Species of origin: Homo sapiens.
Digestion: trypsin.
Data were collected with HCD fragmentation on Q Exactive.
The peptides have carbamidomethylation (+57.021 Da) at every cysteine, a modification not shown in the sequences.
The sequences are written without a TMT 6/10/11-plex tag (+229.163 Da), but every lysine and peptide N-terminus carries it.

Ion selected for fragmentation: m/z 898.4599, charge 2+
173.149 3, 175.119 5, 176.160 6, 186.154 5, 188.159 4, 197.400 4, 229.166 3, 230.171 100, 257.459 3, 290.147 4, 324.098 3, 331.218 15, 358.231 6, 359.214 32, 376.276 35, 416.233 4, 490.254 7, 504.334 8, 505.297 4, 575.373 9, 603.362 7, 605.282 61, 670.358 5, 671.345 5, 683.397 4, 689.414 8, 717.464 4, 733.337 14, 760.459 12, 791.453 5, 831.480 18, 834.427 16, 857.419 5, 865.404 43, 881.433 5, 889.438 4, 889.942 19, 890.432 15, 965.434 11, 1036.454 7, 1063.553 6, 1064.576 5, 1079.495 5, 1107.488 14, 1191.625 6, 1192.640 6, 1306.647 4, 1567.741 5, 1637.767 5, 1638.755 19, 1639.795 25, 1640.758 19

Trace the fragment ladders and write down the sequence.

Since the precursor at m/z 898.4599 has charge 2+, its neutral mass is 1794.905 Da.

y ions: C-terminus first, starting mass water plus a proton (19.018):
y1 376.276: +357.258 = K(+229.16)
y2 504.334: +128.058 = Q
y3 575.373: +71.039 = A
y4 689.414: +114.041 = N
y5 760.459: +71.045 = A
y6 831.480: +71.021 = A
y? 1191.625: +360.145 = an unresolved gap
y? 1306.647: +115.022 = D
MH+ - last y ion: 489.27 = a gap consistent with E + M, or L/I + M(+15.99), or P + Y, after taking off the terminal +229.16

The b series goes from the N-terminus, and its starting value is a proton (1.007):
b1 359.214: +358.207 = E with the terminal +229.16
b2 490.254: +131.040 = M
b3 605.282: +115.028 = D
b4 733.337: +128.055 = Q
b6 965.434: +232.097 = a gap consistent with M + T
b7 1036.454: +71.020 = A
b8 1107.488: +71.034 = A

Together the steps give EMDQ[gap 232.097]AANAQK, with each open stretch written as its mass.

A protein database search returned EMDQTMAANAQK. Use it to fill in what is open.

TM weighs 232.088, for the gap of 232.097.
Calculated mass 1794.901 Da; observed 1794.905 Da.

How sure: 99%
Peak identities:
whole tag	230.171
a_1	331.218
b_1	359.214
y_1	376.276
b_2	490.254
y_2	504.334
y_3	575.373
b_3	605.282
y_4	689.414
b_4	733.337
y_5	760.459
y_6	831.480
parent-H2O++	889.438
parent-NH3++	889.942
b_6	965.434
b_7	1036.454
b_8	1107.488
y_9	1191.625
y_10	1306.647